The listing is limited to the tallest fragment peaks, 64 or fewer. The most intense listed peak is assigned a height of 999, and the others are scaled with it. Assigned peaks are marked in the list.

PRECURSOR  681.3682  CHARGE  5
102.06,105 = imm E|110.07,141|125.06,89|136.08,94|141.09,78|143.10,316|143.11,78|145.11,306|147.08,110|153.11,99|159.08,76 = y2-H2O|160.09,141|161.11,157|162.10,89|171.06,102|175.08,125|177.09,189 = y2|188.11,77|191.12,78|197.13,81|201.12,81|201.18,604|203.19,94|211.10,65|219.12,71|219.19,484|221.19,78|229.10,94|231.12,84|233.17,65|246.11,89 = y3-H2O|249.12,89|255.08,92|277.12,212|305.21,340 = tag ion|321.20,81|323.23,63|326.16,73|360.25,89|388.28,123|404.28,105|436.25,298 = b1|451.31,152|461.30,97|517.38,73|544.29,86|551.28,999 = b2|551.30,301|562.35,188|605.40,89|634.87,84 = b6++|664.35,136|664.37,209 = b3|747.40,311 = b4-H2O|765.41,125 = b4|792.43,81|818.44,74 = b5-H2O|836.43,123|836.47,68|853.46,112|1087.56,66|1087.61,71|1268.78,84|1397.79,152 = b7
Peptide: (+304.21)-MDLTAK(+304.21)ELTEEK(+304.21)ETAFEFLSSA
Estimated probability: 90%
Runners-up: none in contention
PTMs: an iTRAQ 8-plex tag on the N-terminus, an iTRAQ 8-plex tag on K6 and an iTRAQ 8-plex tag on K12
Elemental formula: C130[13C]21H244N33[15N]3O49S
Bond coverage: 7 of 21
Species: Mus musculus
Precursor neutral mass: 3401.805 Da
Stretches of unproven order: A5-K6, L8-S20, S21-A22

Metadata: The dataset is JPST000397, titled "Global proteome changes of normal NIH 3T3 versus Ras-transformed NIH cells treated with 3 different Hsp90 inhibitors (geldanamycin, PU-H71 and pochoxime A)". The sample was obtained from Mus musculus. Conditions of this sample: material: cultured fibroblast cells; time: 24 h treatment; medium: DMEM with 10% fetal bovine serum; mixed in run: normal NIH-3T3 and Ras-transformed NIH-3T3 cells treated with vehicle (DMSO), geldanamycin, PU-H71 or pochoxime A. Digestion enzyme: trypsin. Note that the instrument was TripleTOF 5600.